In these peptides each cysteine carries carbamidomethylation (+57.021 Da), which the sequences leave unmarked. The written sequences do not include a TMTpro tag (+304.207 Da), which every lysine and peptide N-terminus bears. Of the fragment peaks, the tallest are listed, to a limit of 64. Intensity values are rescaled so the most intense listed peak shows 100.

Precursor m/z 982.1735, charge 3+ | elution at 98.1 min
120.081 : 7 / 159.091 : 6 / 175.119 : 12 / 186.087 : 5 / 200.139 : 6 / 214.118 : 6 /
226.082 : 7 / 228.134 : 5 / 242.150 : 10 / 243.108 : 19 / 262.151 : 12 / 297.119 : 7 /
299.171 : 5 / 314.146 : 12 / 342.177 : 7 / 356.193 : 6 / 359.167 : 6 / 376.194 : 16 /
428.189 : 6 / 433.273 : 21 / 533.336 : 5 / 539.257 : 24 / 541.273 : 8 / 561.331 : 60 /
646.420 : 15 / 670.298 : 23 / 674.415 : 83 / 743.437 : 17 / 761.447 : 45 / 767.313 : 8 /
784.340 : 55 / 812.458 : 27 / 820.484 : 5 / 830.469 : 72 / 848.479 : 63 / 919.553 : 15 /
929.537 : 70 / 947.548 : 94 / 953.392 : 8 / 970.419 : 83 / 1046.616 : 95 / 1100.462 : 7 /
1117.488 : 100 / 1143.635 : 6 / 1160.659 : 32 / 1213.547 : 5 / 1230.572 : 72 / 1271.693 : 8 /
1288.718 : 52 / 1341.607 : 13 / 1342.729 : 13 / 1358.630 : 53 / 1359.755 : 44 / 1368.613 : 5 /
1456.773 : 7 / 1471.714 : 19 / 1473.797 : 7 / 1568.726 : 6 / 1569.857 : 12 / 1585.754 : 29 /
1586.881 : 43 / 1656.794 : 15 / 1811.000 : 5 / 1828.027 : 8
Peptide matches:
1. QQISSVVNQANLQLFWNMYNSR - 0.99
Error: +0.0 ppm
Explained intensity: 97%
Backbone bonds with an ion: 21 of 21
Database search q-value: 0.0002
Neutral mass: 2943.499 Da
Residues the ladder does not order: none
Peak annotations:
120.081 : 7 "imm. F" / 159.091 : 6 "imm. W" / 175.119 : 12 "y1" / 186.087 : 5 "int(AN)" / 200.139 : 6 "int(NL-CO)" / 214.118 : 6 "int(VN)" /
226.082 : 7 "?" / 228.134 : 5 "int(NL)" / 242.150 : 10 "int(QI)" / 243.108 : 19 "int(NQ)" / 262.151 : 12 "y2" / 297.119 : 7 "?" /
299.171 : 5 "int(ANL)" / 314.146 : 12 "int(NQA)" / 342.177 : 7 "int(VNQ)" / 356.193 : 6 "int(NLQ)" / 359.167 : 6 "y3-NH3" / 376.194 : 16 "y3" /
428.189 : 6 "int(NQAN)" / 433.273 : 21 "b1" / 533.336 : 5 "a2" / 539.257 : 24 "y4" / 541.273 : 8 "?" / 561.331 : 60 "b2" /
646.420 : 15 "a3" / 670.298 : 23 "y5" / 674.415 : 83 "b3" / 743.437 : 17 "b4-H2O" / 761.447 : 45 "b4" / 767.313 : 8 "y6-NH3" /
784.340 : 55 "y6" / 812.458 : 27 "?" / 820.484 : 5 "a5" / 830.469 : 72 "b5-H2O" / 848.479 : 63 "b5" / 919.553 : 15 "a6" /
929.537 : 70 "b6-H2O" / 947.548 : 94 "b6" / 953.392 : 8 "y7-NH3" / 970.419 : 83 "y7" / 1046.616 : 95 "b7" / 1100.462 : 7 "y8-NH3" /
1117.488 : 100 "y8" / 1143.635 : 6 "b8-NH3" / 1160.659 : 32 "b8" / 1213.547 : 5 "y9-NH3" / 1230.572 : 72 "y9" / 1271.693 : 8 "b9-NH3" /
1288.718 : 52 "b9" / 1341.607 : 13 "y10-NH3" / 1342.729 : 13 "b10-NH3" / 1358.630 : 53 "y10" / 1359.755 : 44 "b10" / 1368.613 : 5 "?" /
1456.773 : 7 "b11-NH3" / 1471.714 : 19 "y11" / 1473.797 : 7 "b11" / 1568.726 : 6 "y12-NH3" / 1569.857 : 12 "b12-NH3" / 1585.754 : 29 "y12" /
1586.881 : 43 "b12" / 1656.794 : 15 "y13" / 1811.000 : 5 "b14-NH3" / 1828.027 : 8 "b14"

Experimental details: Sample from Rattus norvegicus. Experimental condition: material: hippocampus; time: aged (70 weeks old at start); tmt mix: ethanol gavage and water gavage rats; fraction: 20. Protein cleavage by trypsin. Data acquired on Q Exactive HF.